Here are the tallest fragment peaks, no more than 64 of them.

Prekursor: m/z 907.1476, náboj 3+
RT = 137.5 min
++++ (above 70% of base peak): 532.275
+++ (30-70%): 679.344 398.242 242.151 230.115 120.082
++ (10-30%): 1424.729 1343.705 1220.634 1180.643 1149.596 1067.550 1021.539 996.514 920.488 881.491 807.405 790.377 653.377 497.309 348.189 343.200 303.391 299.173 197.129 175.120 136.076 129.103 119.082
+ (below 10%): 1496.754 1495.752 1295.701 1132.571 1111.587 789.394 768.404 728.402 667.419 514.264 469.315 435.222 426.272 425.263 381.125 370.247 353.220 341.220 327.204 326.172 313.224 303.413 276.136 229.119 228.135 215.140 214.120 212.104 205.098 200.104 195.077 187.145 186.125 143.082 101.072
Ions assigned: y4+ at 348.19, y5+ at 435.22, y6+ at 532.28, y7+ at 679.34, y8+ at 807.41, y9+ at 920.49, y10+ at 1021.54, y11+ at 1149.60, y12+ at 1220.63, y14+ at 1424.73, y15+ at 1495.75, b2+ at 143.08, b3+ at 242.15, b4+ at 341.22, b5+ at 398.24, b6+ at 497.31, b8+ at 667.42, b12+ at 1111.59, b14+ at 1295.70, y1-H2O+ at 129.10, y6-H2O+ at 514.26, y8-H2O+ at 789.39, y8-NH3+ at 790.38, y11-NH3+ at 1132.57, a4+ at 313.22, a5+ at 370.25, a6+ at 469.32, internal TL-CO at 187.15, internal TL-H2O at 197.13, internal AQ at 200.10, internal GF at 205.10, internal QT-H2O at 212.10, internal GVG at 214.12, internal TL at 215.14, internal ID at 229.12, internal QT at 230.12, internal QF at 276.14, internal AVVG at 327.20, internal QTL at 343.20, imm. Q at 101.07, imm. F at 120.08, y15+ 13C at 1496.75
Best candidate: AAVVGVGIDNNTLAGFAQTLQFPSGGSK
Reliability: 0.99
Alternatives: n/a
Molecular formula: C120H191N33O39
Monoisotopic mass: 2718.3977 Da
Precursor mass error: +8.6 ppm
Explained intensity: 74%
Cleavages seen: 18 of 27

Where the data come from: Sample source (organism): Drosophila melanogaster. Digestion enzyme: trypsin. The fragments were produced by HCD.